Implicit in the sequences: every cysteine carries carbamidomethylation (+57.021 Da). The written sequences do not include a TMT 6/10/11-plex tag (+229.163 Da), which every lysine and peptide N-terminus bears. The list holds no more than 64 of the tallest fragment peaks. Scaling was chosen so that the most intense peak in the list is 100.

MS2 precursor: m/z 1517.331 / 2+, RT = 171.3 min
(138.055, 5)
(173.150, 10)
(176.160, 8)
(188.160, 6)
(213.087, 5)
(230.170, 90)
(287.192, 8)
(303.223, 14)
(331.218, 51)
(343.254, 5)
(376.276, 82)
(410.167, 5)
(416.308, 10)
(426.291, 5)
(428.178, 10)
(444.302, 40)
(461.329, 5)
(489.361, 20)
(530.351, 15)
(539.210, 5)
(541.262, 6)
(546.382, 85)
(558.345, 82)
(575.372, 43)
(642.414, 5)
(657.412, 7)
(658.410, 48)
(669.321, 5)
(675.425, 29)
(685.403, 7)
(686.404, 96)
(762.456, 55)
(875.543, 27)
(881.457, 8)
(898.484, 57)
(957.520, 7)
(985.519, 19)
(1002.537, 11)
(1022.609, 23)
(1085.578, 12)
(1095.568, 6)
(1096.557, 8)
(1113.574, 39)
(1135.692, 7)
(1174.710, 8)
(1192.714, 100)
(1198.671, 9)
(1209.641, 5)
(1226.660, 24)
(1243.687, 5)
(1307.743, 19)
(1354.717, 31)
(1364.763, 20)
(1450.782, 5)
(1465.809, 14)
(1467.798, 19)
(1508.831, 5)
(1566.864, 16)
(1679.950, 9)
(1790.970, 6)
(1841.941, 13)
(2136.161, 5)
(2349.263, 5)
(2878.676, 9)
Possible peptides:
1. TLNQPDSQLQLTTGN[Deamidated]GLFLSEGLK - 0.99
PTMs: deamidation on N15
Formula: C128[13C]8H223N31[15N]2O44
Monoisotopic mass: 3032.6436 Da
Intensity explained: 90%
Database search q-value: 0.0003
Protein match: Alpha-1-antitrypsin (SERPINA1, P01009)
Location: 126-149
Precursor neutral mass: 3032.647 Da
Residues the ladder does not order: P5-D6
Assignments:
* 213.087 = int. PD
* 230.170 = whole tag
* 303.223 = a1
* 331.218 = b1
* 376.276 = y1
* 416.308 = a2
* 426.291 = b2-18
* 428.178 = int. QPDS
* 444.302 = b2
* 489.361 = y2
* 530.351 = a3
* 541.262 = int. PDSQL
* 546.382 = y3
* 558.345 = b3
* 657.412 = y4-18
* 658.410 = a4
* 669.321 = int. PDSQLQ
* 675.425 = y4
* 686.404 = b4
* 762.456 = y5
* 875.543 = y6
* 881.457 = b6-17
* 898.484 = b6
* 957.520 = a7
* 985.519 = b7
* 1022.609 = y7
* 1085.578 = a8
* 1095.568 = b8-18
* 1096.557 = b8-17
* 1113.574 = b8
* 1135.692 = y8
* 1174.710 = y9-18
* 1192.714 = y9
* 1198.671 = a9
* 1209.641 = b9-17
* 1226.660 = b9
* 1307.743 = y10
* 1354.717 = b10
* 1364.763 = y11
* 1450.782 = b11-17
* 1465.809 = y12
* 1467.798 = b11
* 1566.864 = y13
* 1679.950 = y14
* 1790.970 = y15-17
* 1841.941 = b15
* 2136.161 = y18

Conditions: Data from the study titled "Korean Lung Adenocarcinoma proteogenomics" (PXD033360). Source species: Homo sapiens. Enzymatic digestion was performed using trypsin. The fragmentation method was HCD, and the measurements were made on Q Exactive.